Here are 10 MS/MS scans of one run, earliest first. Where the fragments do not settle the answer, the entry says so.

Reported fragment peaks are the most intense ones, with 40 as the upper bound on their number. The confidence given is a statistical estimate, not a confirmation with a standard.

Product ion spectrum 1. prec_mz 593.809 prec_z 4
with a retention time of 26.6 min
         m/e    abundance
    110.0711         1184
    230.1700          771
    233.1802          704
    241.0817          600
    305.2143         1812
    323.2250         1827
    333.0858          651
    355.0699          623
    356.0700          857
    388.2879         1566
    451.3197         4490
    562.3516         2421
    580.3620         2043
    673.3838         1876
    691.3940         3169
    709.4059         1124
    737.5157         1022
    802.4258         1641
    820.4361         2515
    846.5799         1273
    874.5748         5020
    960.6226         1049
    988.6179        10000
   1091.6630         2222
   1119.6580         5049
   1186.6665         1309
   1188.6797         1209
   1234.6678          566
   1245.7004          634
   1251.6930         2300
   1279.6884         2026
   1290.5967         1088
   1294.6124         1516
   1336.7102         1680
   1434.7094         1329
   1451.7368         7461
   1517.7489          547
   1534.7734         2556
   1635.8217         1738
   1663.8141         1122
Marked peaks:
y1 451.32
y2 580.36
y3 709.41
y4 820.44
b1 737.52
b2 874.57
b3 988.62
b4 1119.66
b5 1279.69
b6 1336.71
b7 1451.74
b9 1663.81
y2-H2O 562.35
y3-H2O 691.39
y4-H2O 802.43
b7-NH3 1434.71
b8-H2O 1534.77
a2 846.58
a3 960.62
a4 1091.66
a5 1251.69
a9 1635.82
int. E(-h2o)E 241.08
int. C(cam)GD 333.09
immonium H 110.07
tag ion 305.21
Best match: (tmtpro)-K(tmtpro)HNMC(cam)GDTE(-h2o)EEK(tmtpro)
Confidence: low, 40%
Alternative assignments: (tmtpro)-K(tmtpro)HNMC(cam)GDTEE(-h2o)EK(tmtpro) (very low, 35%); (tmtpro)-K(tmtpro)HNMC(cam)GDT(-h2o)EEEK(tmtpro) (very low, 10%)

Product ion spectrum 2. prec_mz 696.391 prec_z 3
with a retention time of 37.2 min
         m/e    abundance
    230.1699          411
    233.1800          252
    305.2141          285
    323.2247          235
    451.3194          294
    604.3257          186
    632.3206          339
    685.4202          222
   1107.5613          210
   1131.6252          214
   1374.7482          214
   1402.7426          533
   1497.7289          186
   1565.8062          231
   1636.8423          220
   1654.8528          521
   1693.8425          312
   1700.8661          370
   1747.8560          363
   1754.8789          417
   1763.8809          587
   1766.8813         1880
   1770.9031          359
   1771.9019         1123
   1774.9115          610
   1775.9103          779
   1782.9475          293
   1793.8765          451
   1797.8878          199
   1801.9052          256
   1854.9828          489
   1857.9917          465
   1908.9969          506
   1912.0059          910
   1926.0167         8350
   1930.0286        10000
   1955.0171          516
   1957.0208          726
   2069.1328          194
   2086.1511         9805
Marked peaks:
y1 451.32
y3 685.42
y7 1107.56
b4 1131.63
b7 1402.74
b8 1565.81
b9 1636.84
a7 1374.75
tag ion 305.21
Best match: (tmtpro)-NK(tmtpro)EEAAEYAK(tmtpro) and a sodium ion in place of a proton (+21.982 Da), position not fixed by the fragments
Confidence: low, 40%

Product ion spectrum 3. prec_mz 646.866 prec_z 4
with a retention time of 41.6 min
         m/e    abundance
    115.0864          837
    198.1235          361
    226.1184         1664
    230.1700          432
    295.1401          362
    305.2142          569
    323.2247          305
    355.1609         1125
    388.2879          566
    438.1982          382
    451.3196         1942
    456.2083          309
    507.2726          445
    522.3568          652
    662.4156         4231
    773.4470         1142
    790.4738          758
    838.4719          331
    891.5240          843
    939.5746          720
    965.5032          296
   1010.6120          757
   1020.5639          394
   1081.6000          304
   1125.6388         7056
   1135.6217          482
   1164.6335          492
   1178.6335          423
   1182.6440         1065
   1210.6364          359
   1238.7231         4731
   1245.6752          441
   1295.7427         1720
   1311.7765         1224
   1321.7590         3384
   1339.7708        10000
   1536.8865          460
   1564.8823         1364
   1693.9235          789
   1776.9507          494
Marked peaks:
y1 451.32
y2 522.36
y4 662.42
y5 790.47
y6 891.52
y7 1020.56
y9 1245.68
b2 507.27
b3 939.57
b4 1010.61
b5 1125.64
b6 1238.72
b7 1339.77
b9 1564.88
b10 1693.92
y5-NH3 773.45
b7-H2O 1321.76
b11-H2O 1776.95
a7 1311.78
a9 1536.89
int. PQ-CO 198.12
int. PQ 226.12
int. PQE 355.16
int. TPQE 456.21
tag ion 305.21
Best match: (tmtpro)-SDK(tmtpro)ADLTPQETQGT(-h2o)AK(tmtpro)
Confidence: fairly high, 90%
Modifications: a TMTpro tag on the N-terminus, a TMTpro tag on K3, dehydration on T14 and a TMTpro tag on K16
Theoretical neutral mass: 2583.4326 Da

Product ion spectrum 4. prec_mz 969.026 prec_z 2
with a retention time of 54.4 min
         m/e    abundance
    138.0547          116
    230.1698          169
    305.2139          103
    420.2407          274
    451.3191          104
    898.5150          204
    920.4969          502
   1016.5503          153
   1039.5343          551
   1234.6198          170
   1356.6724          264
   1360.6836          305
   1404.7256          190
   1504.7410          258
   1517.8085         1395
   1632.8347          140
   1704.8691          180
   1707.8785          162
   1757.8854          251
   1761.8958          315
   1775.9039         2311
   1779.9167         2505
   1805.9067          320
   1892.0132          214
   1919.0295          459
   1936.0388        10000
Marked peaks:
y1 451.32
y6 898.52
y9 1234.62
y11 1404.73
y12 1517.81
b1 420.24
b7 1039.53
tag ion 305.21
Best match: (tmtpro)-DLGLAQDSATSTK(tmtpro) and a sodium ion in place of a proton (+21.982 Da), position not fixed by the fragments
Confidence: low, 40%

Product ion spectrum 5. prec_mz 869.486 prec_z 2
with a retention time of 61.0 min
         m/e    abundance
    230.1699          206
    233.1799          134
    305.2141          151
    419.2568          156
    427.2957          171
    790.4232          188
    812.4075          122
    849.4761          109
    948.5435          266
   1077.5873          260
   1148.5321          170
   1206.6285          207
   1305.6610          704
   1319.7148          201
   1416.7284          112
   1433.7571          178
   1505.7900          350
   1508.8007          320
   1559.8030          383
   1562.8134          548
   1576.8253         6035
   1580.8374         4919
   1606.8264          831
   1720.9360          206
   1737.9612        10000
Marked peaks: nothing assigned
Best match: unknown

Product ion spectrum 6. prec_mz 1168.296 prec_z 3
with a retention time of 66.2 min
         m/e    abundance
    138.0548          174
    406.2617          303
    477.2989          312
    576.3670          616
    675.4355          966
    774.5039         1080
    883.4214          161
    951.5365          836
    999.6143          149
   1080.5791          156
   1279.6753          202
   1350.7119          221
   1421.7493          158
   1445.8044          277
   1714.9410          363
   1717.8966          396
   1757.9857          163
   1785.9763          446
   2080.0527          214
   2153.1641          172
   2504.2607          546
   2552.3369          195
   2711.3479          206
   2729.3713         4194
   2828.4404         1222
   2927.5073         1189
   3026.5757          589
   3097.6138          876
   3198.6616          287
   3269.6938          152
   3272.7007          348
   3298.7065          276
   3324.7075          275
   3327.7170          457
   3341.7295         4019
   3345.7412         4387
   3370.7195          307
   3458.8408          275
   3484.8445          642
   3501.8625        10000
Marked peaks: nothing assigned
Best match: not identified

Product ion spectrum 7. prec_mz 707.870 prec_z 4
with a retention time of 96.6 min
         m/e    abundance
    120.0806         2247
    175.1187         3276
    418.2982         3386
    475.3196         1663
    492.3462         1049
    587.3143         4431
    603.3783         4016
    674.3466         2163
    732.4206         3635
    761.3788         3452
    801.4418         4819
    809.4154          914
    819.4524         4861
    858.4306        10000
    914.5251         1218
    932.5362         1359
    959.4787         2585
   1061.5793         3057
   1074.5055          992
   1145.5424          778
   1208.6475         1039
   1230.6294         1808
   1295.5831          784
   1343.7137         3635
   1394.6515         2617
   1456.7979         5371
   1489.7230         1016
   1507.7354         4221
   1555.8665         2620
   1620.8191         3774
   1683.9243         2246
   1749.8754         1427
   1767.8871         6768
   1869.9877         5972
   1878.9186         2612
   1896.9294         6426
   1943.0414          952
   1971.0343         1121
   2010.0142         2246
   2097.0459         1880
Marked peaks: nothing assigned
Best match: no confident match

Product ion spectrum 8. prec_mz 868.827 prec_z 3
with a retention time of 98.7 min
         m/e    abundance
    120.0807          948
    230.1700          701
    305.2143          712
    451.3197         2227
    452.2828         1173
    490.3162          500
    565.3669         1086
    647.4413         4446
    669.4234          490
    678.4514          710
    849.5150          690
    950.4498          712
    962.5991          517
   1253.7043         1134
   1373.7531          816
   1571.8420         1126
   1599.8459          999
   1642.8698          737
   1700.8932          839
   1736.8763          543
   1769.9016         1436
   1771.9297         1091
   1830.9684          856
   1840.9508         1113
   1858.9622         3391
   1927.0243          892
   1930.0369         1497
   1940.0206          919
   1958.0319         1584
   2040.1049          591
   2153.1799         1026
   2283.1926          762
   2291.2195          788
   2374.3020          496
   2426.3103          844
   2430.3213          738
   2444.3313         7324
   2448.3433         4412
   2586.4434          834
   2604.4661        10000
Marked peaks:
y1 451.32
y3 647.44
y9 1253.70
y12 1571.84
y13 1642.87
y16 1927.02
y17 2040.10
y18 2153.18
b1 452.28
b2 565.37
b3 678.45
b5 849.52
b6 962.60
b12 1599.85
b13 1700.89
b14 1771.93
b15 1858.96
b16 1958.03
b15-H2O 1840.95
b16-H2O 1940.02
a15 1830.97
a16 1930.04
precursor 2604.47
immonium F 120.08
tag ion 305.21
Best match: (tmtpro)-FLLGNLAGFNPETASVPVK(tmtpro) with a sodium ion in place of a proton (+21.982 Da); the site is not settled
Confidence: fairly high, 90%

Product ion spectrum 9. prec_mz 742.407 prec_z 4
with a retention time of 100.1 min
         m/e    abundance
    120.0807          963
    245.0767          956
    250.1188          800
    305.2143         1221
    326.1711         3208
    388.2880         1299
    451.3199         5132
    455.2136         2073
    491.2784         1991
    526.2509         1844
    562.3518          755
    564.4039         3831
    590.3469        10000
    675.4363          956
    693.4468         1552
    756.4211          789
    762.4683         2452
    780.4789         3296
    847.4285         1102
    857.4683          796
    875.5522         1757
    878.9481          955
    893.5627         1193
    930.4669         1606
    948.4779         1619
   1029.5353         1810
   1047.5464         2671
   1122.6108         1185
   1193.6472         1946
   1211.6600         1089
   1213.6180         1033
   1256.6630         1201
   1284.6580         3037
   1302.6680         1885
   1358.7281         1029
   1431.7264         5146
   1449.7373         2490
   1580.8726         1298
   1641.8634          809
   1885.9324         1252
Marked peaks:
y1 451.32
y2 564.40
y3 693.45
y4 780.48
y5 893.56
b2 491.28
b3 590.35
b5 847.43
b6 948.48
b7 1047.55
b10 1302.67
b11 1449.74
y3-H2O 675.44
y4-H2O 762.47
y5-H2O 875.55
b6-H2O 930.47
b7-H2O 1029.54
b9-H2O 1213.62
b10-H2O 1284.66
b11-H2O 1431.73
b13-H2O 1641.86
b15-H2O 1885.93
a3 562.35
int. DE 245.08
int. EVP 326.17
int. PLDE 455.21
int. PLDEA 526.25
immonium F 120.08
tag ion 305.21
Best match: (tmtpro)-GEVPC(cam)TVT(-h2o)TAFPLDEAVLSELK(tmtpro)
Confidence: very low, 20%
Alternative assignments: (tmtpro)-GEVPC(cam)TVTT(-h2o)AFPLDEAVLSELK(tmtpro) (very low, 20%)

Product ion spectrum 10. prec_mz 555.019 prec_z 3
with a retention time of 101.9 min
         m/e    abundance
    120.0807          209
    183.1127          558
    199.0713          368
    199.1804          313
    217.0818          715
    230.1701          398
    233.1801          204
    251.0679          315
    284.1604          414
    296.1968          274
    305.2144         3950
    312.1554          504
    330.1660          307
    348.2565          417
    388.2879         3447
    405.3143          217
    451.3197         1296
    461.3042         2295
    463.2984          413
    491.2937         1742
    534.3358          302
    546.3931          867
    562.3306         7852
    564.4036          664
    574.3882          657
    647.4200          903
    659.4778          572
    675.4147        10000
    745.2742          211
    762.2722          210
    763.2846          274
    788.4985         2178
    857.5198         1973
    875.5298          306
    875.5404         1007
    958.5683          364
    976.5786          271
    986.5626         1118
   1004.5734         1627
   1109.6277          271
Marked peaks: nothing assigned
Best match: unassigned

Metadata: The biological material was derived from Rattus norvegicus. Sample conditions: material: hippocampus; time: aged (70 weeks old at start); tmt mix: ethanol gavage and water gavage rats; fraction: 24. Enzyme used for proteolysis: trypsin. Acquisition instrument: Q Exactive HF.